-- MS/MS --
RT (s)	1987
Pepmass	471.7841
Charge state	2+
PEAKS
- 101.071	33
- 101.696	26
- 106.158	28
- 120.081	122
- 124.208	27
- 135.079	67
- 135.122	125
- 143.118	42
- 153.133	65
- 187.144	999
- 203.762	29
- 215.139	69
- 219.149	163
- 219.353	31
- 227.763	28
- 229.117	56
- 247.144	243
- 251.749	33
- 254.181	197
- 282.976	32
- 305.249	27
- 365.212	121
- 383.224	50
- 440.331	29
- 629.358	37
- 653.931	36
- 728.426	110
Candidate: TIVFVETK(+6.02) - likely / TLVFVETK(+6.02) - unlikely
Neutral mass: 941.554 Da
Assignments under the best match:
120.081: immonium F
135.122: y1-H2O
153.133: y1
187.144: a2
215.139: b2
219.149: internal VF-CO
229.117: internal VE
247.144: internal VF
254.181: y2
365.212: y3-H2O
383.224: y3
629.358: y5
728.426: y6

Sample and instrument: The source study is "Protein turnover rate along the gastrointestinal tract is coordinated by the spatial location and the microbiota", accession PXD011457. Species of origin: Mus musculus. Conditions of this sample: treatment: germ-free. The peptides come from proteins digested with trypsin. These are HCD spectra.